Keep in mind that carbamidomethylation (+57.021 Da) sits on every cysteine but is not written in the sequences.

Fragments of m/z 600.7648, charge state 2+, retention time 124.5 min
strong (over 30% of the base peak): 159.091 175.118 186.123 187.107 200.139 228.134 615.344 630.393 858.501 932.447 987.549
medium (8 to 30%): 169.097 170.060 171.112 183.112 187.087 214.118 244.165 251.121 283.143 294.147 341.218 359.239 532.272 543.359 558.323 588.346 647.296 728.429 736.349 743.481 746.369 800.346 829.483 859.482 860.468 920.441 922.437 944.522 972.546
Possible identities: {"DVWYDDLM[Oxidation]K": "fairly high, 90%"}
Modified residues: oxidation on M8; Calculated mass: 1199.5169 Da; Precursor mass error: -1.5 ppm; Cleavages seen: 2 of 8; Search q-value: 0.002; Organism: Pseudomonas aeruginosa; Precursor neutral mass: 1199.515 Da; Order not shown by the fragments: D1-W3, Y4-L7, M8-K9
Explained peaks: 294.147 [y2], 800.346 [y6], 736.349 [y6-CH4SO], 187.107 [a2], 159.091 [imm W]
Further peaks fit a co-eluting peptide: NVEDLSAIALR/2 at m/z 600.83, with 175.118 [y1], 214.118 [b2], 359.239 [y3], 543.359 [y5], 630.393 [y6], 743.481 [y7], 858.501 [y8], 987.549 [y9]

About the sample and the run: Taxon: Pseudomonas aeruginosa PAO1. The sample: material: cells; medium: M9 minimal medium; time: 16 h (mid-log phase). Digestion of the proteins employed trypsin. Instrument: Q Exactive.